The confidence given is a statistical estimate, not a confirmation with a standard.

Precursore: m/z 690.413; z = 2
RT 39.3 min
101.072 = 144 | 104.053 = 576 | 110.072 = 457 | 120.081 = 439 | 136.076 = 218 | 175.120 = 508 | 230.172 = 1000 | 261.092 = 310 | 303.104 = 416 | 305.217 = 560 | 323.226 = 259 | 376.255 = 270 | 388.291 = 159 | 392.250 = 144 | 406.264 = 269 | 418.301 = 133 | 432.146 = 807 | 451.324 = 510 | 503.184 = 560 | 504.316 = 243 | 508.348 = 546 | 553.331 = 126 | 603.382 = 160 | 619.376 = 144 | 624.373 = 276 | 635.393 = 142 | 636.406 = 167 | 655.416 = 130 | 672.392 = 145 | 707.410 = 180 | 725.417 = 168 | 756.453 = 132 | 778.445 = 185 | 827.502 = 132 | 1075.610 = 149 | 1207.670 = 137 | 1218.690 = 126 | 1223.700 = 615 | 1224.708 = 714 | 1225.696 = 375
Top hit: [+304.2071]-TFATFGK[+304.2071]
How sure: 99%
Chemical formula: C53[13C]14H104N10[15N]4O16
Calculated mass: 1378.8106 Da
Matched intensity: 27%
Backbone bonds with an ion: 6 of 6
From protein: Protocadherin-19 (Pcdh19, Q80TF3)
Location: 1014-1020
Protein's organism: Mus musculus
Observed mass: 1378.811 Da
Fragment ions: {"120.081": "F immonium", "305.217": "intact tag", "406.264": "b1", "451.324": "y1", "508.348": "y2", "553.331": "b2", "624.373": "b3", "655.416": "y3", "707.410": "b4-H2O", "725.417": "b4", "756.453": "y4", "827.502": "y5"}

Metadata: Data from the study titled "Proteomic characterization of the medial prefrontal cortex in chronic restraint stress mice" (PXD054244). Biological source: Mus musculus. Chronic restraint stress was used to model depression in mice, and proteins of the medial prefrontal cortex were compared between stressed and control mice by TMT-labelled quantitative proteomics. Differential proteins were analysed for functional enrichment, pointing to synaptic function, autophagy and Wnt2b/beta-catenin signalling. Sample conditions: material: medial prefrontal cortex. Digestion protease: trypsin. Data were collected on Orbitrap Fusion Lumos.